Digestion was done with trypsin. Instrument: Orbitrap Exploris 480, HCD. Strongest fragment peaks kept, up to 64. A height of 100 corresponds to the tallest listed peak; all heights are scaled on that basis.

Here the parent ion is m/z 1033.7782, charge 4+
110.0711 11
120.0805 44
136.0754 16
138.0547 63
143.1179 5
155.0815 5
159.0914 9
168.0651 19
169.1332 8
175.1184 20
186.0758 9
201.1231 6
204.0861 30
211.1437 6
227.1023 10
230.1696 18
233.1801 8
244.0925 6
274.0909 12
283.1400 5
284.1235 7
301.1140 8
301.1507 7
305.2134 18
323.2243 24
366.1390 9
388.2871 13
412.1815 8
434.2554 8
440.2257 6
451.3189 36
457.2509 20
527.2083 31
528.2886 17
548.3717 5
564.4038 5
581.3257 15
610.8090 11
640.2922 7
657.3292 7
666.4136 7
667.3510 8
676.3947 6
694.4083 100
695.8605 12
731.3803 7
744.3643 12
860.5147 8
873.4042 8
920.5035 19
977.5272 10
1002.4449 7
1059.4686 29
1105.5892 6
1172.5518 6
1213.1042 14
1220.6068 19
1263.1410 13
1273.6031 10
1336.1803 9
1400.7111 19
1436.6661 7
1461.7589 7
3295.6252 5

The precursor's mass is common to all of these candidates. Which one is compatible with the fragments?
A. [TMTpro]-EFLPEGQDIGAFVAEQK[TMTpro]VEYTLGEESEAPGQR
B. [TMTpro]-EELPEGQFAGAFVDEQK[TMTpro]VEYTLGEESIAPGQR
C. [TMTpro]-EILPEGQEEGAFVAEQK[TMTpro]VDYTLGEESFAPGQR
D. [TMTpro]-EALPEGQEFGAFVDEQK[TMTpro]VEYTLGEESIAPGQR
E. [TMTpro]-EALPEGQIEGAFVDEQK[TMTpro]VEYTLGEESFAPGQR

[TMTpro]-EFLPEGQDIGAFVAEQK[TMTpro]VEYTLGEESEAPGQR, candidate A. Count the b and y ions that match: 21 for A, 5 for B, 4 for C, 4 for D and 4 for E.

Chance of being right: 99%
Fragment matches: F immonium 120.08, Y immonium 136.08, int. PG 155.08, y1+ 175.12, int. LP 211.14, int. PE 227.10, int. QD 244.09, int. PGQ 283.14, int. PEG 284.12, int. GQD 301.11, intact tag 305.21, int. PEGQ 412.18, b1+ 434.26, y4-NH3+ 440.23, y4+ 457.25, int. PEGQD 527.21, y5+ 528.29, b2+ 581.33, int. PEGQDI 640.29, y6+ 657.33, a3+ 666.41, b3-H2O+ 676.39, b3+ 694.41, y7+ 744.36, y8+ 873.40, b5+ 920.50, b6+ 977.53, y9+ 1002.44, y10+ 1059.47, b7+ 1105.59, y11+ 1172.55, y19++ 1213.10, b8+ 1220.61, y12+ 1273.60, y21++ 1336.18, y13+ 1436.67, b11+ 1461.76